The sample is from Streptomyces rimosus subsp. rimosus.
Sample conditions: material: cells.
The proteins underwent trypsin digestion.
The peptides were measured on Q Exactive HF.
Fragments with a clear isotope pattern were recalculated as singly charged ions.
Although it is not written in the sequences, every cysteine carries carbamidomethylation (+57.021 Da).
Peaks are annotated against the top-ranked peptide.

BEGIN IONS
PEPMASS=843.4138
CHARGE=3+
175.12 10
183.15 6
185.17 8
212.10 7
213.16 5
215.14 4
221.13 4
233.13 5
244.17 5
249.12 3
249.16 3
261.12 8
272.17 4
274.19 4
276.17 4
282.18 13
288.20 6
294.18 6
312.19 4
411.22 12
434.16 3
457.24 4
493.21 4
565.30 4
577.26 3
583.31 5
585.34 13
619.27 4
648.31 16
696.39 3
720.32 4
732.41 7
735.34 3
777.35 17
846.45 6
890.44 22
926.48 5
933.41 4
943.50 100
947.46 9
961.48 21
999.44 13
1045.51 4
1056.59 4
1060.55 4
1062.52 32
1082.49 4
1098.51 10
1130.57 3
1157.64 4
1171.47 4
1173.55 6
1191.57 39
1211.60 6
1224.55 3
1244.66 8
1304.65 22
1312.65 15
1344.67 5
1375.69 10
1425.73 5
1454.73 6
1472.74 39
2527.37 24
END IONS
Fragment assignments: y1 (175.12) | y2 (288.20) | y5 (585.34) | y6 (732.41) | y7 (846.45) | y8 (943.50) | y9 (1056.59) | y10 (1157.64) | y11 (1244.66) | b2 (249.12) | y8-NH3 (926.48) | b6-H2O (619.27) | b7-H2O (720.32) | a2 (221.13) | internal TLP-H2O (294.18) | internal TLP (312.19) | internal PAEI (411.22) | internal FGND (434.16)
Top hit: FTSETATFGNDLSTLPNFPAEIR - high, 99%
PTMs: none
Mass error: -1.4 ppm
Taxon: Streptomyces rimosus